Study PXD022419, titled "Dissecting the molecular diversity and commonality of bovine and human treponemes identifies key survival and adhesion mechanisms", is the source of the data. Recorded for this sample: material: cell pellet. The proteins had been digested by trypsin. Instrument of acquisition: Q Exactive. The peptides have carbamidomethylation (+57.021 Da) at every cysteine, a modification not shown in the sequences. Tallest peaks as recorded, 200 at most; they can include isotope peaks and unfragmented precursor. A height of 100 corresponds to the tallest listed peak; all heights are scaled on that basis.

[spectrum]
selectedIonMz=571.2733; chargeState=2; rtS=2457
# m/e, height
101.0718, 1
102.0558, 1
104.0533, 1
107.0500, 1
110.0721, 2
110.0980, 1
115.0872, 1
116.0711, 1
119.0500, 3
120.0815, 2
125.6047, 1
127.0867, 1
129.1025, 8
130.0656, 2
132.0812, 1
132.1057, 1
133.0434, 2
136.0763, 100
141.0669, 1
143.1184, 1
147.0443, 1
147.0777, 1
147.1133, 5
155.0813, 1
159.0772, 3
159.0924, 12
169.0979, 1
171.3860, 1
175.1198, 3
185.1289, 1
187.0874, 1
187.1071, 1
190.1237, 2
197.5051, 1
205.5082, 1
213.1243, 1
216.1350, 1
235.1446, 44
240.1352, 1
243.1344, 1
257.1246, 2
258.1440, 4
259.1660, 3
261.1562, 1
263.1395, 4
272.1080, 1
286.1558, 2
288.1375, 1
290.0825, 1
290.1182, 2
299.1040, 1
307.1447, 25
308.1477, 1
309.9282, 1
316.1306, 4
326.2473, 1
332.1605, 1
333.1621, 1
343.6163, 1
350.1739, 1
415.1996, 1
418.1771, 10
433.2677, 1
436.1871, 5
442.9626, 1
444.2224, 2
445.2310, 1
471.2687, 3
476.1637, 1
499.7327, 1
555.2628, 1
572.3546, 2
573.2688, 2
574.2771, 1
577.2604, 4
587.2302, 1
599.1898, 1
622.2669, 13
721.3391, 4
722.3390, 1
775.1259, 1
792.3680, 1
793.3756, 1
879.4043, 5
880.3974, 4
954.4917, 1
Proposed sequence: YVSAVWECK - 0.99
Monoisotopic mass: 1140.5274 Da
Precursor mass error: +4.1 ppm
Intensity explained: 82%
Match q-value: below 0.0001
Measured neutral mass: 1140.532 Da
Order taken from the database: Y1-V2
Explained peaks:
102.0558 imm. E
129.1025 y_1-H2O
133.0434 imm. C(cam)
136.0763 imm. Y
141.0669 internal SA-H2O
147.1133 y_1
159.0772 internal SA
159.0924 imm. W
169.0979 internal VS-H2O
187.1071 internal VS
235.1446 a_2
240.1352 internal VSA-H2O
258.1440 internal VSA
263.1395 b_2
286.1558 internal VW
288.1375 internal WE-CO
290.0825 internal EC
290.1182 y_2-NH3
307.1447 y_2
308.1477 y_2 M+1
316.1306 internal WE
332.1605 b_3-H2O
333.1621 b_3-H2O M+1
350.1739 b_3
415.1996 internal VWE
418.1771 y_3-H2O
436.1871 y_3
444.2224 internal SAVW
476.1637 internal WEC
622.2669 y_4
721.3391 y_5
722.3390 y_5 M+1
792.3680 y_6
793.3756 y_6 M+1
879.4043 y_7